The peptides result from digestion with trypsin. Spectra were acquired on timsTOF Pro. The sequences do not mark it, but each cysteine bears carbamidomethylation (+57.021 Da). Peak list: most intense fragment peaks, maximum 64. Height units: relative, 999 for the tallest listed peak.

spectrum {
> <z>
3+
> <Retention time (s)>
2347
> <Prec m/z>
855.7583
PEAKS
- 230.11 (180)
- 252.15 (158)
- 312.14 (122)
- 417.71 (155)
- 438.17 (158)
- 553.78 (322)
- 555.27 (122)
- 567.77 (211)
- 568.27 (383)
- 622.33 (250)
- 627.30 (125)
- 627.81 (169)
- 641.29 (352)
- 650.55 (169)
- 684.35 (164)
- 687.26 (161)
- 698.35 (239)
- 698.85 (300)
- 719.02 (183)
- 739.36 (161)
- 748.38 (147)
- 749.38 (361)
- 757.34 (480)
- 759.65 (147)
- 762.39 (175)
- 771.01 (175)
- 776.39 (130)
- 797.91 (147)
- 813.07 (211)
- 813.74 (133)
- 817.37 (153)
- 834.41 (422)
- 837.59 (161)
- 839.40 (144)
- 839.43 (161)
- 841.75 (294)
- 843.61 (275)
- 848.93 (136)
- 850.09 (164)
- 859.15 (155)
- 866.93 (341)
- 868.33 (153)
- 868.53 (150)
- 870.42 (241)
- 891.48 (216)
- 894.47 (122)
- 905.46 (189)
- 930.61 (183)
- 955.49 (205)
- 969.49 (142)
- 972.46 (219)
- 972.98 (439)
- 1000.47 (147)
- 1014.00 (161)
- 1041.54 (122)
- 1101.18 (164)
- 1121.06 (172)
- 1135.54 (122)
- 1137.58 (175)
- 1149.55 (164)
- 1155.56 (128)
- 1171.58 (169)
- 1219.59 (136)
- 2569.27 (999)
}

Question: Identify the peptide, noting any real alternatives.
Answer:
1) KQDIHPDYHFITVTLTDGSSYK: almost certain

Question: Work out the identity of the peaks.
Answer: 417.71 b(7) 2+ | 567.77 b(9) 2+ | 622.33 b(5) | 641.29 b(10) 2+ | 739.36 b(12)-H2O 2+ | 748.38 b(12) 2+ | 757.34 y(7) | 776.39 y(14)-NH3 2+ | 797.91 b(13) 2+ | 817.37 b(7)-NH3 | 834.41 b(7) | 839.43 b(14)-H2O 2+ | 850.09 parent-NH3 3+ | 870.42 y(8) | 955.49 b(16) 2+ | 972.46 y(17) 2+ | 1041.54 b(18) 2+ | 1171.58 y(11)

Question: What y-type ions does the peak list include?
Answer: y7, y8, y11 and y17.

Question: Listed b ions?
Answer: b5, b7, b9, b10, b12, b13, b16 and b18.